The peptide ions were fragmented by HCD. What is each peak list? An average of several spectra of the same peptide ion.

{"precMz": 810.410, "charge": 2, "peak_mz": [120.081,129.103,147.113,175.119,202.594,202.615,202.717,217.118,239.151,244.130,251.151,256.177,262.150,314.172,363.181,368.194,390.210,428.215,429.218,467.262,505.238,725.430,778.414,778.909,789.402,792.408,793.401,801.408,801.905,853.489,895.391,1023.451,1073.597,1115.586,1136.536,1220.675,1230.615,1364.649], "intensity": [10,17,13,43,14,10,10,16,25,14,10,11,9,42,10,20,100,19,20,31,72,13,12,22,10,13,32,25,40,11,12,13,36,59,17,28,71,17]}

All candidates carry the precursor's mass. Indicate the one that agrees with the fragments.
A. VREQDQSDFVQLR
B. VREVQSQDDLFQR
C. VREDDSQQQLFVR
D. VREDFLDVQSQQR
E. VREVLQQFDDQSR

Answer E: VREVLQQFDDQSR. Matched b and y ions per candidate: 3 for A, 5 for B, 3 for C, 3 for D and 13 for E.

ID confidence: confident, 99%
Peaks accounted for:
mz,ion
120.08,imm F
175.12,y_1
239.15,b_2-NH3
256.18,b_2
262.15,y_2
368.19,b_3-NH3
390.21,y_3
467.26,b_4-NH3
505.24,y_4
725.43,b_6
801.41,precursor-H2O^2
801.91,precursor-NH3^2
853.49,b_7
895.39,y_7
1023.45,y_8
1115.59,b_9
1136.54,y_9
1230.62,b_10
1364.65,y_11